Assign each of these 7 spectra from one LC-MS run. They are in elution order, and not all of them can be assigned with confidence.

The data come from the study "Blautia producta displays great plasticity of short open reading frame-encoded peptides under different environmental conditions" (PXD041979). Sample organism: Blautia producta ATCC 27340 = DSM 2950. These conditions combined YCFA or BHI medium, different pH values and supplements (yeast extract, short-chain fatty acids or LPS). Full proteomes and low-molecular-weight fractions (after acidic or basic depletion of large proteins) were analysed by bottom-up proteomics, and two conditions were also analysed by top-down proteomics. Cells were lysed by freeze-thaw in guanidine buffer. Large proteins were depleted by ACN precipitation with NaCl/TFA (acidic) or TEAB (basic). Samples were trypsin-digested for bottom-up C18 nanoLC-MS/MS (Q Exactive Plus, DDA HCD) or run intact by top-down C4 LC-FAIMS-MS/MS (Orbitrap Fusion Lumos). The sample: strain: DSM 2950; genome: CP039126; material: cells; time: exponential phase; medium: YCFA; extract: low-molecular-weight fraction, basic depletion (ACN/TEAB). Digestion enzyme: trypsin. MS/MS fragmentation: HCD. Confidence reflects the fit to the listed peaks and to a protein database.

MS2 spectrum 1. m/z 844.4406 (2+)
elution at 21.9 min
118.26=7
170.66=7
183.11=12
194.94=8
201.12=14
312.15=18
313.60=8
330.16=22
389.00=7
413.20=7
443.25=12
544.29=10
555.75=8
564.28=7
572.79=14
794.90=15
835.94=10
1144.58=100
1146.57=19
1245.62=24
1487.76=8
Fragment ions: {"b2-H2O": 183.11, "b2": 201.12, "b3-H2O": 312.15, "b3": 330.16, "b4": 443.25, "b5": 544.29, "y9-NH3++": 564.28, "y9++": 572.79, "y13++": 794.90, "y9": 1144.58, "y10": 1245.62}
Best candidate: VTELTPEEKEEQKK
Chance of being right: 90%
Could also be: -

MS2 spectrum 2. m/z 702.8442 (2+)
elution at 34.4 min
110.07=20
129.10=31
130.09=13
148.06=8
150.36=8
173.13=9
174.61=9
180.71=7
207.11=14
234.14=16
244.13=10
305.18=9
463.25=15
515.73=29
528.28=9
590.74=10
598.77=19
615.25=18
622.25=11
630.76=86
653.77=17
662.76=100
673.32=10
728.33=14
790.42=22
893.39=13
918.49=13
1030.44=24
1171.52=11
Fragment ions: {"Imm-H": 110.07, "y1-H2O": 129.10, "y1-NH3": 130.09, "a2": 207.11, "y2": 234.14, "y3": 305.18, "y5": 463.25, "y10++": 528.28, "b5": 615.25, "b6": 728.33, "y8": 790.42, "y9": 918.49, "b11": 1171.52}
Best candidate: AYDHQLVDASASK
Chance of being right: 95%
Could also be: -

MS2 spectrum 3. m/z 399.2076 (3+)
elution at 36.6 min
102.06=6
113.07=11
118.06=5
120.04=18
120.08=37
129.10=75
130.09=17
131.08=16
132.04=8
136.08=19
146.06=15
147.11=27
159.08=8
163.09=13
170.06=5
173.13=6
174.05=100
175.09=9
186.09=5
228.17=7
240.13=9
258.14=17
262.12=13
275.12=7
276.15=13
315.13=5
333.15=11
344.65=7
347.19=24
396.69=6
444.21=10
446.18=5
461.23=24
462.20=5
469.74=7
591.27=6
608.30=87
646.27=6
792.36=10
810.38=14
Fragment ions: {"Imm-E": 102.06, "Imm-F": 120.08, "y1-H2O": 129.10, "y1-NH3": 130.09, "a2": 131.08, "y1": 147.11, "b2": 159.08, "b3-H2O": 240.13, "b3": 258.14, "y2": 276.15, "y6-H2O++": 396.69, "y7++": 469.74, "y6-H2O": 792.36, "y6": 810.38}
Best candidate: GTVKWFNSEK
Chance of being right: 85%
Could also be: -

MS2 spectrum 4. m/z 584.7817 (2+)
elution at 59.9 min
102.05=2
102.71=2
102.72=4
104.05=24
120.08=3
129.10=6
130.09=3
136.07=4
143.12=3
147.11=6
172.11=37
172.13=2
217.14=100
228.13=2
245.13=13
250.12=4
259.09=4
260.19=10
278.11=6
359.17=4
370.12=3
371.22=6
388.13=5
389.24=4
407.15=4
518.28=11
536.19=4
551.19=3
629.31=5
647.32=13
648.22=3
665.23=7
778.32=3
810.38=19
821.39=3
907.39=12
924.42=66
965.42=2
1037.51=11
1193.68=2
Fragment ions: {"Imm-E": 102.05, "Imm-M": 104.05, "y1-H2O": 129.10, "y1-NH3": 130.09, "Imm-Y": 136.07, "y1": 147.11, "a2": 217.14, "internal-IN": 228.13, "b2": 245.13, "internal-NY-CO": 250.12, "internal-EE": 259.09, "y2": 260.19, "internal-NY": 278.11, "b3": 359.17, "internal-EEE-H2O": 370.12, "y3-H2O": 371.22, "internal-EEE": 388.13, "y3": 389.24, "internal-NYE": 407.15, "y4": 518.28, "internal-NYEE": 536.19, "internal-YEEE": 551.19, "y5-H2O": 629.31, "y5": 647.32, "y6": 810.38, "y7-NH3": 907.39, "y7": 924.42, "y8": 1037.51}
Best candidate: MINYEEELK
Chance of being right: 99%
Could also be: -

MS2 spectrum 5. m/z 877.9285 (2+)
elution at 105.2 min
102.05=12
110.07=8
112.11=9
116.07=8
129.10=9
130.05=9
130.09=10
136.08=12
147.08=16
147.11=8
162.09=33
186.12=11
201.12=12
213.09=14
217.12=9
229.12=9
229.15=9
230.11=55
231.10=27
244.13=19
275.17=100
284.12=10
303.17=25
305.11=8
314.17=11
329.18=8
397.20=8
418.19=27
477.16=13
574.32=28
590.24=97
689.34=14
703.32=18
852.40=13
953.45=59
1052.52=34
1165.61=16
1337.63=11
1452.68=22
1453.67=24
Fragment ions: none made
Best candidate: no peptide assigned

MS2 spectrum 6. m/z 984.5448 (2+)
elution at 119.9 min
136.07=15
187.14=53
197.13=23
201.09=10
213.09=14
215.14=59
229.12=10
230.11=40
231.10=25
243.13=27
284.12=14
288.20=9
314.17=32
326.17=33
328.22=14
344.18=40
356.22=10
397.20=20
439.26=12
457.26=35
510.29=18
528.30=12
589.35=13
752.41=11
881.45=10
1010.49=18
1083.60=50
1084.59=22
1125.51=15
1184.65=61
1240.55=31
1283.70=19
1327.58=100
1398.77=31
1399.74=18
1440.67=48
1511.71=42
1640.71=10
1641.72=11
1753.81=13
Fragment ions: {"a2": 187.14, "b2-H2O": 197.13, "b2": 215.14, "b3-H2O": 326.17, "b3": 344.18, "internal-EIL": 356.22, "b4-H2O": 439.26, "b4": 457.26, "y10": 1083.60, "y11": 1184.65, "y12": 1283.70}
Best candidate: LTEILDVTPNELLAGELK
Chance of being right: 90%
Could also be: -

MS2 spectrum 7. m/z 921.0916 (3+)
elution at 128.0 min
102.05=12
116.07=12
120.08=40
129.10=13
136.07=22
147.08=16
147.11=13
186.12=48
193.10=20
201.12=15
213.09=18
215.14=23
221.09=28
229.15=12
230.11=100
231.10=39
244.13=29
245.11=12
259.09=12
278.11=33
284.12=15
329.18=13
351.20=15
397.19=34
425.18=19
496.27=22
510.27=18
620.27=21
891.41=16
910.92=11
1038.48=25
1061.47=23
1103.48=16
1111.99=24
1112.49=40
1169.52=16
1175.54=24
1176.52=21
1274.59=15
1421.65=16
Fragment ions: none made
Best candidate: none found